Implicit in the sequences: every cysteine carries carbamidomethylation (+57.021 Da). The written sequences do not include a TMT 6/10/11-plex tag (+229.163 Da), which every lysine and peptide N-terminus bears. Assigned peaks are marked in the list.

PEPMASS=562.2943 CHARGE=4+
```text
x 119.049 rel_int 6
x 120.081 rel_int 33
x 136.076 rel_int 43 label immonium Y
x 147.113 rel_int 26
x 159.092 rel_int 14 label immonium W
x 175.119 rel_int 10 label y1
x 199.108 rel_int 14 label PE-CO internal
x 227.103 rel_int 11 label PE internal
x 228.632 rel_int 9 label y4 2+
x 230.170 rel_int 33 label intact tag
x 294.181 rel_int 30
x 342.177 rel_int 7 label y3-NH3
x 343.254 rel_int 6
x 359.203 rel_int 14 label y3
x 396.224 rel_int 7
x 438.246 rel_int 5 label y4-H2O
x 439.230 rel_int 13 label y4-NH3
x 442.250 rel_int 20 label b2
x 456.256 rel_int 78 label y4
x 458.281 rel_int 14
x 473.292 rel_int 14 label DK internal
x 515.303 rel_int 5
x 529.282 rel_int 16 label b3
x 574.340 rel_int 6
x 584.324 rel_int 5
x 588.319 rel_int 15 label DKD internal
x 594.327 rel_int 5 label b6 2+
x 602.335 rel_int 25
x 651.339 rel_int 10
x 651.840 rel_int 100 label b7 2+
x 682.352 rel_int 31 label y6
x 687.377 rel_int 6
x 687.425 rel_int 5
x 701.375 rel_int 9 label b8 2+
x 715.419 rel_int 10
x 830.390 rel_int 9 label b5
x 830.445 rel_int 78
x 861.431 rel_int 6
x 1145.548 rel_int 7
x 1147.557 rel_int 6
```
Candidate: PDSWDKDVYPEPPSR (secure, 99%)
Chemical formula: C96[13C]8H154N22[15N]2O31
Calculated mass: 2245.1421 Da
Error: +2.7 ppm
Intensity explained: 62%
Backbone bonds with an ion: 10 of 14
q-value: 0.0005
Observed mass: 2245.148 Da
Order taken from the database: P1-D2, W4-D5, P10-E11, P13-S14

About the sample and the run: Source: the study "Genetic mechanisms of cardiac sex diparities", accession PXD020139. Organism of origin: Mus musculus. Sample details: material: heart; mixed conditions: sexes and strains or genotypes in one TMT set; fraction: 3. The proteins had been digested by trypsin. Peptides were fragmented with HCD and the spectra were recorded on Q Exactive HF.